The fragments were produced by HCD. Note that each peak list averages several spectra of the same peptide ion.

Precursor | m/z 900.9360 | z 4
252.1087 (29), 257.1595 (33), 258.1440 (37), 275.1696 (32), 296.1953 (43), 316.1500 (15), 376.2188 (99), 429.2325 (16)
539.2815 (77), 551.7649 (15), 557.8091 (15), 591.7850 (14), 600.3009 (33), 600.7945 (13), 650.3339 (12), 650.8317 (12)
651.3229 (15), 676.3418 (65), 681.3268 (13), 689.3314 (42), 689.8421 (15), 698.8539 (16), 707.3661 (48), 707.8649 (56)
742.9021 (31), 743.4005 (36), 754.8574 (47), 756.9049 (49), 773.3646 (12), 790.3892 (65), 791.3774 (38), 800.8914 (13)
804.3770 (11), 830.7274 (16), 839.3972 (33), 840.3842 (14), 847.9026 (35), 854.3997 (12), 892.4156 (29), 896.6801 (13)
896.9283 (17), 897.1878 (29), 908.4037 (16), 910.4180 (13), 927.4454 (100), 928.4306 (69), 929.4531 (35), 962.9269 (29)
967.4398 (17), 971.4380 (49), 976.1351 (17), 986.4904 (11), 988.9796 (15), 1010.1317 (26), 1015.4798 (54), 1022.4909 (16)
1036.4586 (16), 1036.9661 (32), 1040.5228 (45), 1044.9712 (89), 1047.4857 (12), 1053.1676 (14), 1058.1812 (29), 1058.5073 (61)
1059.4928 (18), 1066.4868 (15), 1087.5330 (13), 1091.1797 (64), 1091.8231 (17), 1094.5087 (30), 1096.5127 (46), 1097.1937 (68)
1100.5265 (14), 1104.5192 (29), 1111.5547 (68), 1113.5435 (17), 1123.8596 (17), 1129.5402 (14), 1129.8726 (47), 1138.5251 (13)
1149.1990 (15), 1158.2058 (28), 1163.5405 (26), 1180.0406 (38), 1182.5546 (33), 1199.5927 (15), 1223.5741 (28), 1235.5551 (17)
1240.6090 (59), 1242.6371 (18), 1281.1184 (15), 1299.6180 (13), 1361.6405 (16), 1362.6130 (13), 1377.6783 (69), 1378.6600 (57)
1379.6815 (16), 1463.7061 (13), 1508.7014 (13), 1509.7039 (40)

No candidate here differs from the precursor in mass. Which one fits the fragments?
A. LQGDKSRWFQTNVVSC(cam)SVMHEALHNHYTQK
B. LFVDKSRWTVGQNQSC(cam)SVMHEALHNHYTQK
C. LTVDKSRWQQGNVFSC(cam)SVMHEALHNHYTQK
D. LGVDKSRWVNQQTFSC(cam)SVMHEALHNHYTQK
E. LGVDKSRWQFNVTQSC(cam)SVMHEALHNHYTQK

Candidate C, LTVDKSRWQQGNVFSC(cam)SVMHEALHNHYTQK. A count of matched b and y ions gives 19 for A, 19 for B, 33 for C, 24 for D and 20 for E.

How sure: 99%
Interpreted peaks: 927.4454 y_7 | 376.2188 y_3 | 1044.9712 y_17^2 | 539.2815 y_4 | 1377.6783 y_11 | 1111.5547 y_9 | 790.3892 y_6 | 676.3418 y_5 | 1058.5073 y_26^3+i | 1240.6090 y_10 | 1378.6600 y_11+i | 707.8649 b_12^2+i | 1015.4798 y_25^3 | 756.9049 b_13^2 | 971.4380 y_16^2 | 707.3661 b_12^2 | 1129.8726 y_28^3+i | 754.8574 y_12^2 | 1096.5127 y_27^3 | 1040.5228 y_8 | 296.1953 b_3-H2O | 689.3314 y_11^2 | 1180.0406 y_20^2 | 258.1440 y_2-NH3 | 847.9026 y_14^2 | 839.3972 y_14-NH3^2 | 257.1595 y_2-H2O | 1036.9661 y_17-NH3^2+i | 275.1696 y_2 | 1094.5087 y_18^2 | 1058.1812 y_26^3 | 252.1087 internal HN | 962.9269 y_16-NH3^2 | 897.1878 precursor-NH3^4+2i | 1223.5741 y_10-NH3 | 1242.6371 b_10 | 1235.5551 y_21-NH3^2 | 896.9283 precursor-NH3^4+i | 1036.4586 y_17-NH3^2 | 830.7274 b_21^3 | 1379.6815 y_11+2i | 429.2325 b_4 | 1022.4909 y_8-H2O | 698.8539 b_12-NH3^2 | 988.9796 b_17-NH3^2 | 651.3229 b_11^2+2i | 689.8421 y_11^2+i | 316.1500 internal TVD | 557.8091 b_9^2 | 1281.1184 b_22^2 | 1129.5402 y_28^3 | 896.6801 precursor-NH3^4 | 1299.6180 y_22-NH3^2 | 1508.7014 y_12 | 910.4180 y_7-NH3 | 773.3646 y_6-NH3 | 650.8317 b_11^2+i | 650.3339 b_11^2 | 854.3997 b_22^3 | 986.4904 y_24^3 | 804.3770 y_13^2